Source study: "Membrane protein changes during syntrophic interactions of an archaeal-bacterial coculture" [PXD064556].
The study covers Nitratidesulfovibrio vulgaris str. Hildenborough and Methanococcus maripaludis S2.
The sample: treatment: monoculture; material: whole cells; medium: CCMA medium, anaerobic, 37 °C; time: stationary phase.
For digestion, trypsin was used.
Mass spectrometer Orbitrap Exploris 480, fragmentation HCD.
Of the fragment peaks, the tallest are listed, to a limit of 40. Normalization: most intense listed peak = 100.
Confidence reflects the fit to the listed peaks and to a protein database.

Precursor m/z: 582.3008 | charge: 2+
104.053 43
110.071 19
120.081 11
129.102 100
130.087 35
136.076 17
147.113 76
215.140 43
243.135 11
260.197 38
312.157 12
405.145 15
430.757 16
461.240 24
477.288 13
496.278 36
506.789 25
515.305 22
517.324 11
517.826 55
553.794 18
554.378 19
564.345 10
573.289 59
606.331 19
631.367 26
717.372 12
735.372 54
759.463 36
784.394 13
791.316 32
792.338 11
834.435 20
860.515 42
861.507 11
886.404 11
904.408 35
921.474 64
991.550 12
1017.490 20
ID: GDMTKEEILK, fairly confident, 90%
Modified residues: none; Monoisotopic mass: 1162.5904 Da; Error: -2.9 ppm; Share of listed intensity explained: 54%; Bond coverage: 7 of 9; Source protein: Ribosomal RNA large subunit methyltransferase E (rlmE, Q6LZL8); Location: 95-104; Taxon: Methanococcus maripaludis; Observed mass: 1162.587 Da; Stretches of unproven order: E6-I8
Identified fragments: 129.102 y1-H2O+, 147.113 y1+, 215.140 internal EI-CO, 104.053 imm. M, 860.515 y7+, 260.197 y2+, 759.463 y6+, 496.278 y8++, 904.408 b8+, 130.087 y1-NH3+, 631.367 y5+, 1017.490 b9+, 553.794 y9++, 430.757 y7++, 405.145 b4+, 991.550 y8+, 243.135 internal EI, 886.404 b8-H2O+